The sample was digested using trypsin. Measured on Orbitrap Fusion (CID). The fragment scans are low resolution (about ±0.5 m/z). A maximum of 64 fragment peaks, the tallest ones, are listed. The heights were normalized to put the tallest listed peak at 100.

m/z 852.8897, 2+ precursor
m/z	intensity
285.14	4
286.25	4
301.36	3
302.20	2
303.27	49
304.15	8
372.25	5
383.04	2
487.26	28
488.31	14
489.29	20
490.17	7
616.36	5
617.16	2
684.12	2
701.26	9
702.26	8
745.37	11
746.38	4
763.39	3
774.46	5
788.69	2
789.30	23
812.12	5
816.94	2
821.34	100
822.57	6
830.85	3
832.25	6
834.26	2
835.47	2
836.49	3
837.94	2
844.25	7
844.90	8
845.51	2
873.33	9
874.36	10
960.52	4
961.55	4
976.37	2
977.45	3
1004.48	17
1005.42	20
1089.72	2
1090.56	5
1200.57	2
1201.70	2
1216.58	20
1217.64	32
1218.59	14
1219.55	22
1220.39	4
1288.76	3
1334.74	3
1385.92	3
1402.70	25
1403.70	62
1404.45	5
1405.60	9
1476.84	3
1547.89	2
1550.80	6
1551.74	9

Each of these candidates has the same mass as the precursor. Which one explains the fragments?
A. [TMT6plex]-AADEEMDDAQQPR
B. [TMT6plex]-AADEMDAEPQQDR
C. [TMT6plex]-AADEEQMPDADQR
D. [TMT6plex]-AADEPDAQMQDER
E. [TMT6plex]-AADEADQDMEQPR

C - [TMT6plex]-AADEEQMPDADQR. Ion types: b and y; matched: 9 for A, 7 for B, 17 for C, 8 for D and 7 for E.

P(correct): 99%
Fragment matches: 285.14 = y2-H2O | 286.25 = y2-NH3 | 301.36 = b1 | 303.27 = y2 | 372.25 = b2 | 487.26 = b3 | 489.29 = y4 | 490.17 = y4+i | 616.36 = b4 | 701.26 = y6 | 745.37 = b5 | 746.38 = b5+i | 832.25 = y7 | 845.51 = a6 | 873.33 = b6 | 960.52 = y8 | 1004.48 = b7 | 1200.57 = y10-H2O | 1216.58 = b9 | 1218.59 = y10 | 1402.70 = b11